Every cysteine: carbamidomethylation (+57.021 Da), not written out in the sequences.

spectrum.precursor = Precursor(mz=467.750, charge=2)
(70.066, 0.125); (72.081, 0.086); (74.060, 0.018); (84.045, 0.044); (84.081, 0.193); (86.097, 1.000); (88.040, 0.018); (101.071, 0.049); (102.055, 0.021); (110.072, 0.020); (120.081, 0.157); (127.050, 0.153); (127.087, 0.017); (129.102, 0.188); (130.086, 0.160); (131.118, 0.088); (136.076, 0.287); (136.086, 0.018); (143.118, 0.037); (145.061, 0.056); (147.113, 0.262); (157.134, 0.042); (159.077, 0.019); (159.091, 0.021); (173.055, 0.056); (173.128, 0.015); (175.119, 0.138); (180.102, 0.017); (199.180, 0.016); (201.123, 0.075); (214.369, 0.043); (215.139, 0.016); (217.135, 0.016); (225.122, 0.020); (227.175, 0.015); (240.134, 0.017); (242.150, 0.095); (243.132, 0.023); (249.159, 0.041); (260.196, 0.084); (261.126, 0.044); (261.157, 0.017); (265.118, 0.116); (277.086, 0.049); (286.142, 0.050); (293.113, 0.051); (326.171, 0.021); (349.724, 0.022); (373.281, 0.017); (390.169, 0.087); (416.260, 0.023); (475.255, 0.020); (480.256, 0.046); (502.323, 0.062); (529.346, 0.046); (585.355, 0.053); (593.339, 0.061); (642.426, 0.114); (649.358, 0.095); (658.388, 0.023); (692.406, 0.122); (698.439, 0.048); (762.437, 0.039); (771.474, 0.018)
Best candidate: GDLM[Oxidation]ELIK, 99%
Elemental formula: C40H71N9O14S; Share of listed intensity explained: 51%; Cleavages seen: 6 of 7; From protein: Superoxide dismutase (DPMN_013072, A0A9D4N6P8); Protein's organism: Dreissena polymorpha; Observed mass: 933.485 Da
Peak labels: y1 +K (147.113) | y2 +I (260.196) | y3 +L (373.281) | y4 +E (502.323) | y5 +M[Oxidation] (649.358) | y6 +L (762.437) | b2 +GD (173.055) | b3 +L (286.142) | y1-H2O (129.102) | y1-NH3 (130.086) | y5-CH4SO (585.355) | y6-CH4SO (698.439) | a2 (145.061) | int(LM[Oxidation]E) (390.169) | immonium E-H2O (84.045) | immonium K-NH3 (84.081) | immonium L/I (86.097) | immonium D (88.040) | immonium E (102.055)

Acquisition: Species of origin: Dreissena polymorpha. The protease here was trypsin. Data were collected on Q Exactive.